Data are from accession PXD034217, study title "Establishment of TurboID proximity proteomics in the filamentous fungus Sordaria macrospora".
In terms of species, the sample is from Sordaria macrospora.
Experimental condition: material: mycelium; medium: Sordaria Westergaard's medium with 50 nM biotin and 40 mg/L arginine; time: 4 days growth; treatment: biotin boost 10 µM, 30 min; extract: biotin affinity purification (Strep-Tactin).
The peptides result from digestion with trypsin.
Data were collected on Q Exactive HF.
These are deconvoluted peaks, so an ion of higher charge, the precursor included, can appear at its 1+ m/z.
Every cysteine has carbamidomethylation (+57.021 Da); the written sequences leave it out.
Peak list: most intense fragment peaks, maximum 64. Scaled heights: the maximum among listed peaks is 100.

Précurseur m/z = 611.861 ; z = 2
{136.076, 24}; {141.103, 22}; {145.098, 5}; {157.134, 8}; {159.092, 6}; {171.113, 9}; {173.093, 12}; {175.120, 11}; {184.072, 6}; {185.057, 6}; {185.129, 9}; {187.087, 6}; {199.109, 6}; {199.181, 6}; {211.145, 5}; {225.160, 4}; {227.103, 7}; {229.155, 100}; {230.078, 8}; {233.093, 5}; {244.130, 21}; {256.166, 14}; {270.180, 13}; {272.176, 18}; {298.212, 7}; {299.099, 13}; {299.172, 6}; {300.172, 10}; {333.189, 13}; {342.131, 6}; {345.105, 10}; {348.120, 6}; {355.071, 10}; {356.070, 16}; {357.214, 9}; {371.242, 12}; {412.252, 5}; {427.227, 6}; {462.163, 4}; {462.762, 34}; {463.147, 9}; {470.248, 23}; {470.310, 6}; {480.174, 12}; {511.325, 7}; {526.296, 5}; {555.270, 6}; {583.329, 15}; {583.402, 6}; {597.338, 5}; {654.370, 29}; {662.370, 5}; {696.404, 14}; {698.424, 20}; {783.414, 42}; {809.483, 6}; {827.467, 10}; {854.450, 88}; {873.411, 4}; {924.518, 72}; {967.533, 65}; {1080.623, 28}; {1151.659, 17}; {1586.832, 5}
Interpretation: VAVLGAAGGIGQPL
Probability: 0.99
Lower-ranked matches: nothing close
PTMs: none | Chemical formula: C55H95N15O16 | From protein: Malate dehydrogenase (SMACR_08400, A0A8S8ZBS2) | Location: 21-34 | Cleavage: one end was not made by the enzyme | Stretches of unproven order: V1-A2, L4-A6, A7-G9, P13-L14
Peak labels: b2 (171.11); y2-H2O (211.15); y2 (229.16); b3 (270.18); y3 (357.21); b6 (511.33); b9 (696.40); b10 (809.48)